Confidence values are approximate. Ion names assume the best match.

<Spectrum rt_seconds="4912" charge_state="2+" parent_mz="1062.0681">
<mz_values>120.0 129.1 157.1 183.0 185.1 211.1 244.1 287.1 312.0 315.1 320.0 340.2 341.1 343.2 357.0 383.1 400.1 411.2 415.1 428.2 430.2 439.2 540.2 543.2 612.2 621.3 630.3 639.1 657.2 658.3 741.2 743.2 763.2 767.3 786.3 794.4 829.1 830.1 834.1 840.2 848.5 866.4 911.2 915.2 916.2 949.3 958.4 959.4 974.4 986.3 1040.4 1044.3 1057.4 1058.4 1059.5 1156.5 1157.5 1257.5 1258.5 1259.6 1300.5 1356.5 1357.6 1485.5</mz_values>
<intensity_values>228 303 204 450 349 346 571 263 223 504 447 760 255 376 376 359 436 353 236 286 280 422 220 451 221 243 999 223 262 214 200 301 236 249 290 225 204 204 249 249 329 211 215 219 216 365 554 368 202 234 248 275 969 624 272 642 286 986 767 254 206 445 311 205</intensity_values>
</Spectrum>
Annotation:
1257.5 → y11
1057.4 → y9
1258.5 → y11+i
1156.5 → y10
1058.4 → y9+i
958.4 → y8
1356.5 → y12
400.1 → a5
343.2 → y3
357.0 → b4
959.4 → y8+i
185.1 → b2
848.5 → y15^2
1357.6 → y12+i
743.2 → y13^2
786.3 → y7
428.2 → b5
1157.5 → y10+i
430.2 → y4
657.2 → y6
767.3 → b8
1040.4 → y9-17
866.4 → b9
157.1 → a2
Sequences that fit:
  LAGDAPLEVTVVD(+57.02)ELNSPVK, probability 75%
  LAGDAPLEVTVVDE(+57.02)LNSPVK, probability 10%
Precursor neutral mass: 2122.122 Da

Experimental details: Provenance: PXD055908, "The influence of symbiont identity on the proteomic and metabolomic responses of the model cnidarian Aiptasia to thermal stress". The sample was sourced from Exaiptasia diaphana. Sample conditions: material: host tissue fraction (symbionts removed). Digestion protease: trypsin. MS/MS on Orbitrap Fusion Lumos, fragmentation by HCD. Fragments were measured at unit resolution, so match them within 0.5 m/z.